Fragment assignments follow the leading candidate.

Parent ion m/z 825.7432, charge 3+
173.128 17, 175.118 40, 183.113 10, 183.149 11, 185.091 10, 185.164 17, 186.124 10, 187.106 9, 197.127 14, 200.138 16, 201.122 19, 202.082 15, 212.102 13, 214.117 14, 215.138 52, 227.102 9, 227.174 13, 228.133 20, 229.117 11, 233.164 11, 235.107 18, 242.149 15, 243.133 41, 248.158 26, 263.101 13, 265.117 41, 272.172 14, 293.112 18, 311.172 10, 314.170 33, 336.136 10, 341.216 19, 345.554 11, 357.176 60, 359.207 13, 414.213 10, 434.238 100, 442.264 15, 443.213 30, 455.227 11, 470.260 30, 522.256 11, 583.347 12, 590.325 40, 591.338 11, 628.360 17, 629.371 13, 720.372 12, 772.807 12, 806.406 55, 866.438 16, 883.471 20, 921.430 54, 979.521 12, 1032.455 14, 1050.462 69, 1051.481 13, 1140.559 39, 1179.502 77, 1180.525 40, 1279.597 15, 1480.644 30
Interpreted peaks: 434.238 -> y3 | 1179.502 -> y10 | 1050.462 -> y9 | 357.176 -> b3 | 806.406 -> y7 | 921.430 -> y8 | 215.138 -> a2 | 243.133 -> b2 | 590.325 -> y5 | 470.260 -> b4 | 248.158 -> y2 | 883.471 -> b7 | 228.133 -> internal NL | 201.122 -> internal LS | 341.216 -> internal NLL | 173.128 -> internal LS-CO | 866.438 -> b7-NH3 | 200.138 -> internal NL-CO | 442.264 -> a4 | 202.082 -> internal SN | 214.117 -> internal NV | 1032.455 -> y9-H2O | 227.174 -> internal LL | 583.347 -> b5 | 979.521 -> b8-NH3 | 229.117 -> internal VE | 183.113 -> internal LS-H2O | 414.213 -> internal LNW | 186.124 -> internal NV-CO
Leading candidate: IENLLNWLSNVEEDSEGVWTK (99%)
Molecular formula: C110H167N27O38
Monoisotopic mass: 2474.1965 Da
Intensity explained: 60%
Cleavages seen: 12 of 20
From protein: Dystonin (Dst, Q91ZU6)
Protein's organism: Mus musculus
Order taken from the database: I1-E2, N6-W7, L8-V11, S15-E16, G17-V18, T20-K21

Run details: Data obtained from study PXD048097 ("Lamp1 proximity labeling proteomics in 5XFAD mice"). organism=Mus musculus. Sample conditions: treatment: proximity labeling with Lamp1 bait. Digestion protease: trypsin. Fragmentation by HCD; spectra measured on Q Exactive.